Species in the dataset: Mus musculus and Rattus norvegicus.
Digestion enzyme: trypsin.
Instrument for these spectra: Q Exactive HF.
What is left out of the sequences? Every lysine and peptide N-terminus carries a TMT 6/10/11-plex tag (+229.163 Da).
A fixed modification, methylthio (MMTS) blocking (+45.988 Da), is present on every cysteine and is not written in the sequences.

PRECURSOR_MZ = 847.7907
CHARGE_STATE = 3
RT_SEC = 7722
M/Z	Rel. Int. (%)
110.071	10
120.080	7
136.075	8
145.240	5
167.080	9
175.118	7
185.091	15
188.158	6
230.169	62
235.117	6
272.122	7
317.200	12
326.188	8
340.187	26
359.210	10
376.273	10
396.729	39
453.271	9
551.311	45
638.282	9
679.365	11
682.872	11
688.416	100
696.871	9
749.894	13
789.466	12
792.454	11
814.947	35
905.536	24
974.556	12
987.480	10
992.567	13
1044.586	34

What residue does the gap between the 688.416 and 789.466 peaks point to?
Difference 101.050, in line with threonine (T) (residue mass 101.048).

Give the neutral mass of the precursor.
Mass (neutral) 2540.350 Da, computed as (m/z − 1.00728) × 3.

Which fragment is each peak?
376.27 (y1); 688.42 (y4); 789.47 (y5); 1044.59 (y8); 317.20 (b1); 551.31 (b3); 679.37 (b4); 340.19 (b4 2+); 792.45 (b5); 396.73 (b5 2+); 905.54 (b6); 453.27 (b6 2+); 992.57 (b7); 974.56 (b7-H2O); 696.87 (b11-H2O 2+); 167.08 (int SP-H2O); 185.09 (int SP); 235.12 (int PH); 272.12 (int SPS); 110.07 (imm(H)); 120.08 (imm(F)); 230.17 (whole tag)

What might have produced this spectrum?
{"SPHQLLSPSSFSPSATPSQK": "99%"}

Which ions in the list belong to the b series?
b1, b3, b4, b5, b6 and b7.